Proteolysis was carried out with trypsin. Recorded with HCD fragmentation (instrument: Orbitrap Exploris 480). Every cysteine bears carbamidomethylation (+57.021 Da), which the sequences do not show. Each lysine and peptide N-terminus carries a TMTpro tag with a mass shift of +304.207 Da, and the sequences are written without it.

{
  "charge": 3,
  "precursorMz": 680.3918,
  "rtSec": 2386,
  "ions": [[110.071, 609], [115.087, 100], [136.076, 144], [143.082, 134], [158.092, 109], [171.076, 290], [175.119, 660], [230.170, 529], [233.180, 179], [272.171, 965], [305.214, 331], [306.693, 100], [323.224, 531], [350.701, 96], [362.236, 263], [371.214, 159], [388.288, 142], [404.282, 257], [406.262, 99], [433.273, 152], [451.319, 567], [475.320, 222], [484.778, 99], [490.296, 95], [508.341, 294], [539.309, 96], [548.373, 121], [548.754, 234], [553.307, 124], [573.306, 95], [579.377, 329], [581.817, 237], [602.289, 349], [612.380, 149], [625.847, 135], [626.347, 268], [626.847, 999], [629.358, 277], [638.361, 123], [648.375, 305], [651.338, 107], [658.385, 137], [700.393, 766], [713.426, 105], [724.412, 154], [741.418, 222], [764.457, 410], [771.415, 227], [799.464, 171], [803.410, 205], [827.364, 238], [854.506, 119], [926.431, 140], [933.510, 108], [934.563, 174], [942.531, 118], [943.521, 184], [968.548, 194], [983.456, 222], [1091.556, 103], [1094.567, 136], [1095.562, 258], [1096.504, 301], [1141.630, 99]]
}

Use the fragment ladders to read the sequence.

The precursor at m/z 680.3918, charge 3+, has a neutral mass of 2038.154 Da.

The y series goes from the C-terminus, and its starting value is water plus a proton (19.018):
y1 451.319: +432.301 = K(+304.21)
y2 508.341: +57.022 = G
y3 579.377: +71.036 = A
y5 764.457: +185.080 = possibly A + N, or G + Q (order not shown)
y7 934.563: +170.106 = possibly A + V, or G + L/I (order not shown)
From the final y ion to the full peptide (MH+): 1104.60 = an open gap

From the N-terminus, the b series, with one proton (1.007) as its origin:
b1 404.282: +403.275 = V with the terminal +304.21
b2 475.320: +71.038 = A
b3 612.380: +137.060 = H
b4 741.418: +129.038 = E
b5 854.506: +113.088 = L/I
b6 968.548: +114.042 = N

The complement of y 934.563 lies 137.06 from b 968.548: H

Combined: VAHELNH[170.106][185.080]AGK. These steps give only the mass of each gap. Read L as L or I.

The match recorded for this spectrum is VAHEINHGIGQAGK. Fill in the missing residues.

GI weighs 170.106, for the gap of 170.106.
GQ weighs 185.080, for the gap of 185.080.
Calculated mass 2038.157 Da; observed 2038.154 Da.

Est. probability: 99%
Annotation: 451.32: y1; 508.34: y2; 579.38: y3; 764.46: y5; 934.56: y7; 404.28: b1; 475.32: b2; 612.38: b3; 306.69: b3++; 741.42: b4; 371.21: b4++; 854.51: b5; 968.55: b6; 484.78: b6++; 553.31: b7++; 581.82: b8++; 638.36: b9++; 573.31: b8-NH3++; 629.36: b9-H2O++; 713.43: a4; 110.07: imm(H); 305.21: intact tag